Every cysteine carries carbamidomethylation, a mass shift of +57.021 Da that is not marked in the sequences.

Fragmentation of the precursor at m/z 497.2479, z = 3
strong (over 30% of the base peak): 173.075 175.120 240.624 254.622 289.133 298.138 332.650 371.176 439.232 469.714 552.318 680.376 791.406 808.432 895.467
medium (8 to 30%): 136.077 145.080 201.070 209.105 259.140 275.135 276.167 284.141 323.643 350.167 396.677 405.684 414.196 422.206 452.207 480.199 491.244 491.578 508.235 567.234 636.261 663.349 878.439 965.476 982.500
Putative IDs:
1. MVS[Dehydrated]AHSSQQIYTR (prob. 0.80)
Fragment matches: 136.077 imm(Y) | 175.120 y1 | 209.105 internal-AH | 254.622 b5^2 | 259.140 y2-NH3 | 276.167 y2 | 289.133 b6-H2O^2 | 298.138 b6^2 | 332.650 b7-H2O^2 | 371.176 b4 | 396.677 b8-H2O^2 | 405.684 b8^2 | 422.206 y3-NH3 | 439.232 y3 | 469.714 b9^2 | 491.244 parent-H2O^3 | 491.578 parent-H2O^3 isotope | 508.235 b5 | 552.318 y4 | 663.349 y5-NH3 | 680.376 y5 | 791.406 y6-NH3 | 808.432 y6 | 878.439 y7-NH3 | 895.467 y7 | 965.476 y8-NH3 | 982.500 y8

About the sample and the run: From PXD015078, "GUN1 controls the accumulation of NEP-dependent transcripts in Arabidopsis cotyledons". Source organism: Arabidopsis thaliana. Recorded for this sample: strain: Col-0; genotype: wild type; material: seedlings (cotyledons); treatment: lincomycin; time: 6 days after sowing; extract: soluble protein fraction. Protease used: trypsin. The data come from Q Exactive.